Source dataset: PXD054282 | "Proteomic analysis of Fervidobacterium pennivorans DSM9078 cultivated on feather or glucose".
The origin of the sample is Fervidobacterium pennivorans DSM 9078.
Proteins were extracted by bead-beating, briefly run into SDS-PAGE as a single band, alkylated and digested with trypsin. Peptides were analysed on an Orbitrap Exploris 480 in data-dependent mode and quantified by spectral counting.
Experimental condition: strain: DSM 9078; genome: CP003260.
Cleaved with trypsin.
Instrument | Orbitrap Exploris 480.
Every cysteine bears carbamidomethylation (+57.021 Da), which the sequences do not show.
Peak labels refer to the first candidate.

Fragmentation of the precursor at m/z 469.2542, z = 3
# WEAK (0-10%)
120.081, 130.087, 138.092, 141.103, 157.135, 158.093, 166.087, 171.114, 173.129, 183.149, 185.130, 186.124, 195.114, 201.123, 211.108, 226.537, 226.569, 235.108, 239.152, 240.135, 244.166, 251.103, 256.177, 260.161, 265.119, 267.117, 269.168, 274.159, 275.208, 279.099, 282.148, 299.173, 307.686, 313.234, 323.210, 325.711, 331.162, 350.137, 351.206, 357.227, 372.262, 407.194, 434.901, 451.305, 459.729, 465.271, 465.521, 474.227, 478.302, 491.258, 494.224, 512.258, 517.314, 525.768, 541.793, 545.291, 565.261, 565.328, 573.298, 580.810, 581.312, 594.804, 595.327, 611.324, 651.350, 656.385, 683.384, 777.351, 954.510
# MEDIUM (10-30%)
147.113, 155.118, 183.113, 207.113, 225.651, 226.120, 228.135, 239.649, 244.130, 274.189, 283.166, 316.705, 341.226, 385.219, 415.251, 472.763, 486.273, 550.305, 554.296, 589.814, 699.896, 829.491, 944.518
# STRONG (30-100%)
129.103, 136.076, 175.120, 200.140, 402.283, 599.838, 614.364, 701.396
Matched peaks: 129.103 is y1-H2O, 130.087 is y1-NH3, 136.076 is immonium Y, 147.113 is y1, 157.135 is internal LA-CO, 185.130 is internal LA, 200.140 is a2, 207.113 is internal AY-CO, 211.108 is b2-NH3, 228.135 is b2, 235.108 is internal AY, 244.130 is internal DK, 251.103 is internal YD-CO, 256.177 is internal VR, 279.099 is internal YD, 282.148 is b3-NH3, 299.173 is b3, 307.686 is y5^2+, 331.162 is internal DKS, 350.137 is internal AYD, 351.206 is y6^2+, 402.283 is y3, 407.194 is internal YDK, 415.251 is y7^2+, 472.763 is y8^2+, 494.224 is b9-NH3^2+, 517.314 is y4, 545.291 is y9-H2O^2+, 554.296 is y9^2+, 580.810 is y10-H2O^2+, 581.312 is y10-H2O^2+ isotope, 589.814 is y10^2+, 614.364 is y5, 683.384 is y6-H2O, 701.396 is y6, 829.491 is y7, 944.518 is y8
Leading candidate: NLAYDKSPDVRK, probability 99%
PTMs: none | Formula: C61H100N18O20 | Precursor error: +3.3 ppm | Share of listed intensity explained: 56% | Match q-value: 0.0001 | Protein: Oligoendopeptidase, pepF/M3 family (Ferpe_1906, H9UEL2) | Position in protein: 192-203 | Organism: Fervidobacterium pennivorans | Precursor neutral mass: 1404.741 Da | Order not shown by the fragments: N1-L2, V10-R11